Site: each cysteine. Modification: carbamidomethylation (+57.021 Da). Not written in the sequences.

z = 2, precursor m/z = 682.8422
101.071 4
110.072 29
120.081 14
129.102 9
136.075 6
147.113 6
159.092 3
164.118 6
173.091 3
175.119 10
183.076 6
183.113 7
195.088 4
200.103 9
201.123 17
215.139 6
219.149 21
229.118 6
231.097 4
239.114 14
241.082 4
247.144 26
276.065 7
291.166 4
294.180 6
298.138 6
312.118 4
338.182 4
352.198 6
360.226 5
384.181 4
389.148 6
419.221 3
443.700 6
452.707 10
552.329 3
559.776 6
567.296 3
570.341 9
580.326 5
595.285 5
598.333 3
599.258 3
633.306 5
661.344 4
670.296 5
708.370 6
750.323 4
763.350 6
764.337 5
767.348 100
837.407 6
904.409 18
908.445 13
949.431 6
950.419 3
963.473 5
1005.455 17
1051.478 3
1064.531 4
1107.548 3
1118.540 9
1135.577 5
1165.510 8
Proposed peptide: VFLTHPATCYR - confident, 99%
Modifications: only the fixed ones
Formula: C62H93N17O16S
Monoisotopic mass: 1363.6707 Da
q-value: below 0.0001
Protein match: von Willebrand factor A domain-containing protein 2 (VWA2, Q5GFL6)
Protein positions: 282-292
Residues the ladder does not order: T8-C9
Fragment ions: {"y1": 175.12, "y2": 338.18, "y4": 599.26, "y5": 670.30, "y6": 767.35, "y6^2": 384.18, "y7": 904.41, "y7^2": 452.71, "y8": 1005.46, "y9": 1118.54, "y9^2": 559.78, "y10^2": 633.31, "b2": 247.14, "b3": 360.23, "b5": 598.33, "y6-NH3": 750.32, "y7-H2O^2": 443.70, "b5-H2O": 580.33, "a2": 219.15, "a5": 570.34, "internal AT": 173.09, "internal LT": 215.14, "internal TH": 239.11, "internal LTH": 352.20, "H immonium": 110.07, "F immonium": 120.08, "Y immonium": 136.08}

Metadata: This sample is of Homo sapiens origin. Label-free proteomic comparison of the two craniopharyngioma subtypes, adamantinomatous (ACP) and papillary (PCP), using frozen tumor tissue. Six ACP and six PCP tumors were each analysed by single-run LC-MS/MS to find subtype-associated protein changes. Recorded for this sample: material: tumor tissue; clinical group: adamantinomatous craniopharyngioma. The enzyme used for digestion was trypsin. Instrument: Q Exactive Plus; fragmentation: HCD.